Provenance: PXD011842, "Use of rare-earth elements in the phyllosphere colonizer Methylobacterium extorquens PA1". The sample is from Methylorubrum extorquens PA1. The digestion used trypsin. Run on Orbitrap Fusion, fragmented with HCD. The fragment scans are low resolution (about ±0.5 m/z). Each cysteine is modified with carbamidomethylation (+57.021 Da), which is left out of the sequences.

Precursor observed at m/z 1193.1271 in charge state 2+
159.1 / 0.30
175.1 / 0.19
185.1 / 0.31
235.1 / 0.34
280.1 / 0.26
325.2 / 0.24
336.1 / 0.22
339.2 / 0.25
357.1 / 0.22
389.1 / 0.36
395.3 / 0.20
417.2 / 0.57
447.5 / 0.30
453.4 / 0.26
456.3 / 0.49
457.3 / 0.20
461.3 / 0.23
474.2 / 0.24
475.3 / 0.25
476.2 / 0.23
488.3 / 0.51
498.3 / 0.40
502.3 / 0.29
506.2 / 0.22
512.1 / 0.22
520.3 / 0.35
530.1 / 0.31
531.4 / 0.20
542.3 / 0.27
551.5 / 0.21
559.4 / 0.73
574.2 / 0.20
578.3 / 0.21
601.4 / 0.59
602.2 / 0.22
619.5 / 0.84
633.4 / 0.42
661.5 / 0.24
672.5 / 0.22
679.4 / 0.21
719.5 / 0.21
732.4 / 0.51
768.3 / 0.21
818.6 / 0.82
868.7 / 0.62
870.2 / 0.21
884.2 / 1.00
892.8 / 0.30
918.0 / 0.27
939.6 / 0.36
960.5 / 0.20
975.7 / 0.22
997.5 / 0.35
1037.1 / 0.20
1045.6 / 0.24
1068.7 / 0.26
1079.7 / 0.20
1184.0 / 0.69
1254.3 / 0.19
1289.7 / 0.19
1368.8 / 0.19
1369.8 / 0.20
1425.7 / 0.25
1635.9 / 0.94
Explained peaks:
884.2: y17²⁺
1635.9: y16
619.5: b6
818.6: y16²⁺
559.4: y5
1184.0: precursor-H2O²⁺
868.7: y8
601.4: b6-H2O
417.2: y3
488.3: y4
732.4: b7-H2O
939.6: y9
520.3: b5
185.1: b2
502.3: b5-H2O
542.3: y5-NH3
1068.7: y10
339.2: b4-H2O
1425.7: y14
357.1: b4
602.2: b6-H2O isotope
672.5: y6
960.5: b9
1369.8: y13 isotope
175.1: y1
1289.7: a13
1368.8: y13
Ranked matches:
* LATAYVMPLGGQDEAPVIAALER (firm, 99%)
Modified residues: none | Theoretical neutral mass: 2384.2410 Da | Precursor error: -0.6 ppm | Bonds covered: 15 of 22 | Protein: Ribosome-binding factor A (rbfA, A9W681) | Precursor neutral mass: 2384.240 Da